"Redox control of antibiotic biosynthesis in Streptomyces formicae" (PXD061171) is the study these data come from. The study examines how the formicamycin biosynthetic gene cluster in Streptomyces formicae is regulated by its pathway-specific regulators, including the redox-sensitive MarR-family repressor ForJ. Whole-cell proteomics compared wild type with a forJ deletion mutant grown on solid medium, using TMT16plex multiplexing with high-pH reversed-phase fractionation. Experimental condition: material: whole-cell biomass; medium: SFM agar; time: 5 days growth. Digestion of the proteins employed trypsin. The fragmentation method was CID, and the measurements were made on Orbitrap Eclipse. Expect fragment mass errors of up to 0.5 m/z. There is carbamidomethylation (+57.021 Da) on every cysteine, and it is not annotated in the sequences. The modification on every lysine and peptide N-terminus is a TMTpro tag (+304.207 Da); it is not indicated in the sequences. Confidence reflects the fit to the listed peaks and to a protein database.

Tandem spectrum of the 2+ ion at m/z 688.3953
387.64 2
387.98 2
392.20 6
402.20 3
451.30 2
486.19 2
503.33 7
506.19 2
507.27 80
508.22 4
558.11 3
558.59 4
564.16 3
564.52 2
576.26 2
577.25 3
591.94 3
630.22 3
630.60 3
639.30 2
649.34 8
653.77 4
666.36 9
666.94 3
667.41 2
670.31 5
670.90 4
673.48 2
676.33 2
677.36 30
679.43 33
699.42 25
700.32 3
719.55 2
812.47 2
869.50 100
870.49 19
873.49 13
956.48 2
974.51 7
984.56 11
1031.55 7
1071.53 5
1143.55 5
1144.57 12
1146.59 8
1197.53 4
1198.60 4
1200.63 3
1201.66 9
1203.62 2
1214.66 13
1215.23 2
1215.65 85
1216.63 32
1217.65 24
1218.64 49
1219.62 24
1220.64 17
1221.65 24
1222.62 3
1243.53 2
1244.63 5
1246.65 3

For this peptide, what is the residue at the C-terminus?
R, arginine.

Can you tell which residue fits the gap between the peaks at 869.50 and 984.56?
gap=115.06; residue=aspartate (D); residue mass=115.03

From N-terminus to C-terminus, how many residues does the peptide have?
Residue count: 11.

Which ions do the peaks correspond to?
* 402.20 = y4
* 503.33 = y5 +T
* 699.42 = y7 +PV
* 812.47 = y8 +L
* 869.50 = y9 +G
* 984.56 = y10 +D
* 392.20 = b1 +S
* 507.27 = b2 +D
* 564.16 = b3 +G
* 677.36 = b4 +L
* 873.49 = b6 +PV
* 974.51 = b7 +T
* 1031.55 = b8 +G
* 1144.57 = b9 +I
* 1201.66 = b10 +G
* 956.48 = b7-H2O
* 649.34 = a4
* 679.43 = precursor-H2O^2+
* 508.22 = b2 isotope
* 700.32 = y7 isotope
* 870.49 = y9 isotope

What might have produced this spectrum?
SDGLPVTGIGR
Confidence: confident

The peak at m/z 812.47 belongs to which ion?
The signal at m/z 812.47 is annotated y8: the last 8 residues (LPVTGIGR), charge 1+.

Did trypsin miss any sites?
None.